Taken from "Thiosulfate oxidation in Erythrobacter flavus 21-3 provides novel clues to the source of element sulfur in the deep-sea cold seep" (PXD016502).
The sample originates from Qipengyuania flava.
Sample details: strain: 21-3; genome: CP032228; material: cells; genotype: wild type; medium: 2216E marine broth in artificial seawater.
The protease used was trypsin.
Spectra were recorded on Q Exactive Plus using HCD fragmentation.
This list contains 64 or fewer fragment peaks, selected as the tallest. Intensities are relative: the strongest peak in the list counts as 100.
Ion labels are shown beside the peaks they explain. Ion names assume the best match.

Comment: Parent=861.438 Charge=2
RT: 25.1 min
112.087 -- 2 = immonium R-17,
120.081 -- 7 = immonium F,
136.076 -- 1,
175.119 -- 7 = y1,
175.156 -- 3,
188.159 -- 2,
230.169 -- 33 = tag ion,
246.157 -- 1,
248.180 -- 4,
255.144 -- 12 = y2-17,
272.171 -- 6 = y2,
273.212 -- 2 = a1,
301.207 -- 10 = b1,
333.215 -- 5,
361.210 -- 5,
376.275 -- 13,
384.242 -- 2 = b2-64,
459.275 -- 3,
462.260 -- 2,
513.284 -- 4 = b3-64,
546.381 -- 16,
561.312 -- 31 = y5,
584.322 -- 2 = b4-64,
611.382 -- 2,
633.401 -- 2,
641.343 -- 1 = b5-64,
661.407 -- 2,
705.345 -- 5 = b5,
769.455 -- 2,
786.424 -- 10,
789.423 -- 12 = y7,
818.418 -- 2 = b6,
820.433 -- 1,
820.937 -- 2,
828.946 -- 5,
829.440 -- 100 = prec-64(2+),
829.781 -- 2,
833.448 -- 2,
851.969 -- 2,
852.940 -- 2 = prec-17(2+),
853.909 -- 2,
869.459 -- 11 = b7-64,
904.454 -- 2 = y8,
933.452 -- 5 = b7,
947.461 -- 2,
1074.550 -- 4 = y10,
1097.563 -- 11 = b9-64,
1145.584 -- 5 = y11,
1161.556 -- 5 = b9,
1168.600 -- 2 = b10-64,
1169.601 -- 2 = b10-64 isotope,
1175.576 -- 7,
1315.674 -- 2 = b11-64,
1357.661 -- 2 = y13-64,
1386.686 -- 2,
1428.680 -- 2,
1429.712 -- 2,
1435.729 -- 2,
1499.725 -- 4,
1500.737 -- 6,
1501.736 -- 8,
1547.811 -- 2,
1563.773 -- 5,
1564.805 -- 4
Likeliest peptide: [TMT6plex]-AM[Oxidation]EAGLDIDAFAPR [confident]
Share of listed intensity explained: 68%
Bonds covered: 9 of 13
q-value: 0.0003
Observed mass: 1720.861 Da